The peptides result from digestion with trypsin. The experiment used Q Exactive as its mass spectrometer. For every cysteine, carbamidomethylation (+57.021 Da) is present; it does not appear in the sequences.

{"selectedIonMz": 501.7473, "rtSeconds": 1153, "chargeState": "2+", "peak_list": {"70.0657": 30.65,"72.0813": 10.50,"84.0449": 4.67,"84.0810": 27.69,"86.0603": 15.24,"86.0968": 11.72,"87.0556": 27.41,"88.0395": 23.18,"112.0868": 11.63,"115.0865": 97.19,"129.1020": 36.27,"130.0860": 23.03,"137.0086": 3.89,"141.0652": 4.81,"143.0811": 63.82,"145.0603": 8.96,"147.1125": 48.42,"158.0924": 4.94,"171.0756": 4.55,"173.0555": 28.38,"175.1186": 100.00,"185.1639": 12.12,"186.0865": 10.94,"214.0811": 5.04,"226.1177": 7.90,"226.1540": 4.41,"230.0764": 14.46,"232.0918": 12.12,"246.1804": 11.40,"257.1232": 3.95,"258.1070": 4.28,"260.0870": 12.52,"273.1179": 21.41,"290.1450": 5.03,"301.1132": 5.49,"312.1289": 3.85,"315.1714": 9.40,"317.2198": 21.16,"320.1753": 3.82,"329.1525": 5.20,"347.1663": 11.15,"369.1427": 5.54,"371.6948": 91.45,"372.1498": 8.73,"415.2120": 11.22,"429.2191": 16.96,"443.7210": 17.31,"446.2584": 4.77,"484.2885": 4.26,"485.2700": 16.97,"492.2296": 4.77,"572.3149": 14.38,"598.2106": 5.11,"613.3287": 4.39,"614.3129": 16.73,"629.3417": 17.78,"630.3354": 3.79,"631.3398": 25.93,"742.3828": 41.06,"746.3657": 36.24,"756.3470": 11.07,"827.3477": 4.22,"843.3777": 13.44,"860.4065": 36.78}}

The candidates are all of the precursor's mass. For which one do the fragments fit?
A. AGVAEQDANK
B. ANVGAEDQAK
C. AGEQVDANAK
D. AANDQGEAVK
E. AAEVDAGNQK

Option D. In terms of matched b and y ions, the counts are 1 for A, 2 for B, 2 for C, 10 for D and 3 for E.

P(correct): 99%
Fragment matches:
72.0813 imm V
84.0449 imm E-H2O
84.0810 imm K-NH3
87.0556 imm N
88.0395 imm D
115.0865 a2
129.1020 y1-H2O
130.0860 y1-NH3
143.0811 b2
147.1125 y1
246.1804 y2
257.1232 b3
258.1070 int GEA
301.1132 int AND
317.2198 y3
372.1498 b4
446.2584 y4
485.2700 y5-H2O
613.3287 y6-H2O
614.3129 y6-NH3
631.3398 y6
746.3657 y7
843.3777 y8-NH3
860.4065 y8